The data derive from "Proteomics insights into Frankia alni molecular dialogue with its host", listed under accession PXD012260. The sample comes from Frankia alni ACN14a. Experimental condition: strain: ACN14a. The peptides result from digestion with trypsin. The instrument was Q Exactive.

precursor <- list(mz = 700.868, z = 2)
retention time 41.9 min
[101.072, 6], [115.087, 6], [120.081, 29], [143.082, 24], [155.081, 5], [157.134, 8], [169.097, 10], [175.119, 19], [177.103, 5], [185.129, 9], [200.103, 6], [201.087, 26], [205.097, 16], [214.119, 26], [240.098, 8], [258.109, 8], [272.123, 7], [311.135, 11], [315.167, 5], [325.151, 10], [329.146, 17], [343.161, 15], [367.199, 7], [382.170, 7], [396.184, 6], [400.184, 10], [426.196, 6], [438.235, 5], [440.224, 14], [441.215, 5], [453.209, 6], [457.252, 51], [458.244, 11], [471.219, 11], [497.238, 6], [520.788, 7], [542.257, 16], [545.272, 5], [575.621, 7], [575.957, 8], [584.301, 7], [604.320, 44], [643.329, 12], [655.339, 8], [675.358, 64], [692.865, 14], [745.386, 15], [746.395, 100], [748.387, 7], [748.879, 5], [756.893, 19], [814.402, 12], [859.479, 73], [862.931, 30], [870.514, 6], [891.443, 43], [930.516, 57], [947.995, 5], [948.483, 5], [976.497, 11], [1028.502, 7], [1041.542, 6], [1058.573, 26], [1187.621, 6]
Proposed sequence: AAAEQALAAFPNAR
Match probability: 99%
Alternatives: none
Modifications: none; Bonds covered: 11 of 13; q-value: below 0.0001; Protein match: Methyltransferase (FRAAL3003, Q0RLF7); Protein's organism: Frankia alni
Annotation: imm Q 101.07, a2 115.09, imm F 120.08, b2 143.08, internal AL-CO 157.13, y1 175.12, internal AL 185.13, internal QA 200.10, internal AE 201.09, b3 214.12, internal EQ-H2O 240.10, internal EQ 258.11, internal AAE 272.12, internal AEQ-H2O 311.14, a4 315.17, b4-H2O 325.15, internal AEQ 329.15, b4 343.16, internal AAEQ 400.18, y4-NH3 440.22, b5-H2O 453.21, y4 457.25, b5 471.22, b6 542.26, y5 604.32, b7 655.34, y6 675.36, y7 746.40, y8 859.48, y9 930.52, b11 1041.54, y10 1058.57, y11 1187.62